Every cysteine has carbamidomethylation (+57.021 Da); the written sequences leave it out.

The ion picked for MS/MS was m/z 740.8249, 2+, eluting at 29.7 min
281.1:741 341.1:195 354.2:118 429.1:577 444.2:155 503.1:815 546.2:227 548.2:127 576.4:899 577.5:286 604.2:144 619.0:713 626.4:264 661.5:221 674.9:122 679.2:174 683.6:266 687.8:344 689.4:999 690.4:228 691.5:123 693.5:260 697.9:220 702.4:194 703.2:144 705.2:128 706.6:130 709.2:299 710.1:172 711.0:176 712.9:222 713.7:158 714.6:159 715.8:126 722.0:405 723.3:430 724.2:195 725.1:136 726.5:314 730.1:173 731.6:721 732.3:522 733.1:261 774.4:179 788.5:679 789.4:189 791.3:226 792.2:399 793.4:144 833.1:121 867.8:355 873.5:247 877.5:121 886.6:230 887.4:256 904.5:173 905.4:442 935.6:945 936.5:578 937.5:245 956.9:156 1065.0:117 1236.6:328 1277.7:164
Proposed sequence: DEN[+0.9840]GEFVLNEEGK
Certainty: 95%
PTMs: deamidation on N3 | Chemical formula: C62H93N15O27 | Calculated mass: 1479.6365 Da | Precursor error: -0.9 ppm | Intensity explained: 45% | Backbone bonds with an ion: 7 of 12 | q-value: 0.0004 | Protein match: Bifunctional protein FolD (folD, A0AAC9QSF5) | Protein's organism: Eubacterium limosum | Precursor neutral mass: 1479.635 Da | Residues the ladder does not order: N3-E5, N9-E11, G12-K13
Labelled peaks: {"y5+": 576.4, "y6+": 689.4, "y7+": 788.5, "y8+": 935.6, "y11+": 1236.6, "y11++": 619.0, "y12++": 683.6, "b5+": 546.2, "b7+": 792.2, "b8+": 905.4, "b11+": 1277.7, "y4-H2O+": 444.2, "b7-H2O+": 774.4, "b8-H2O+": 887.4, "parent-H2O++": 731.6, "y5+ 13C": 577.5, "y6+ 13C": 690.4, "y7+ 13C": 789.4, "b7+ 13C": 793.4, "y8+ 13C": 936.5}

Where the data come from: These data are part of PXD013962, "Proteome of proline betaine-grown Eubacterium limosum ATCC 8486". The sample was prepared from Eubacterium limosum. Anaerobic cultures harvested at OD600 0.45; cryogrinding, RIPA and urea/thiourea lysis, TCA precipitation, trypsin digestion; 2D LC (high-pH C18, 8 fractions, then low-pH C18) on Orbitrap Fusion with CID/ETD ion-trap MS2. Sample conditions: strain: ATCC 8486; material: cells; medium: defined medium with 50 mM proline betaine; treatment: growth substrate proline betaine. The sample was digested using trypsin. MS instrument: Orbitrap Fusion. Fragments were measured at unit resolution, so match them within 0.5 m/z.